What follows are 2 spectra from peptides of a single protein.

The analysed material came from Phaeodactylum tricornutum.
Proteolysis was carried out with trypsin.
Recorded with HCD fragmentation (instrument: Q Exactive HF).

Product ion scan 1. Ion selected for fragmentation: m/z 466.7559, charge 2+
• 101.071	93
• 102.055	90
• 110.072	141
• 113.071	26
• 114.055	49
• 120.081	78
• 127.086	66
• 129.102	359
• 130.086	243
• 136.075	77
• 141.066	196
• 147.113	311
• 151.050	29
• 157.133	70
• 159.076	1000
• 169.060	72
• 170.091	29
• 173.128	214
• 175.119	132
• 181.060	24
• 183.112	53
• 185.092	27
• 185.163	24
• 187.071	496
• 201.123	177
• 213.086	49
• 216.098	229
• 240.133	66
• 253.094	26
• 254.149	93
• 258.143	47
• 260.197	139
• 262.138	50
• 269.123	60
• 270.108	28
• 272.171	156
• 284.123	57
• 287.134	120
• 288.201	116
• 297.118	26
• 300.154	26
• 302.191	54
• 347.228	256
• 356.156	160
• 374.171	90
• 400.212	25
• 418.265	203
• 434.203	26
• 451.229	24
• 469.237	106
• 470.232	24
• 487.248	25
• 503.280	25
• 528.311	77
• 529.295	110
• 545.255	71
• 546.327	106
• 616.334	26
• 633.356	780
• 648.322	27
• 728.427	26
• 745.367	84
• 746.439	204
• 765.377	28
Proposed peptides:
- DALSQASLK	99%
Peak identities: 101.071 [immonium Q], 129.102 [y1-18], 130.086 [y1-17], 147.113 [y1], 159.076 [a2], 169.060 [b2-18], 187.071 [b2], 201.123 [y4-17(2+)], 216.098 [internal SQ], 260.197 [y2], 269.123 [internal SQA-18], 287.134 [internal SQA], 300.154 [b3], 347.228 [y3], 418.265 [y4], 528.311 [y5-18], 529.295 [y5-17], 546.327 [y5], 616.334 [y6-17], 633.356 [y6], 728.427 [y7-18], 746.439 [y7]

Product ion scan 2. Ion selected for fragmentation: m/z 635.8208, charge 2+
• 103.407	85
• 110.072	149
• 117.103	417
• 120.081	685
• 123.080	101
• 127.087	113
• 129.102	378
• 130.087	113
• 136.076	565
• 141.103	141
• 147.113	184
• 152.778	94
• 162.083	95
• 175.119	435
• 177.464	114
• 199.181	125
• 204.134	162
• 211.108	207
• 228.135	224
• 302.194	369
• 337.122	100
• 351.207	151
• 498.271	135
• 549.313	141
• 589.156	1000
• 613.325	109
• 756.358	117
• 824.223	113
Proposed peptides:
- VQSTVEEFFGK	99%
Peak identities: 120.081 [immonium F], 129.102 [y1-18], 130.087 [y1-17], 147.113 [y1], 204.134 [y2], 211.108 [b2-17], 228.135 [b2], 351.207 [y3], 498.271 [y4], 756.358 [y6]

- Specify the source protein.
  Molecular chaperone DnaK (PTTT1_LOCUS3338, A0A8J9T522).

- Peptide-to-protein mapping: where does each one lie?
  VQSTVEEFFGK (28-38), DALSQASLK (268-276).

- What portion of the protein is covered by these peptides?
  6% coverage, from 20 of 319 residues.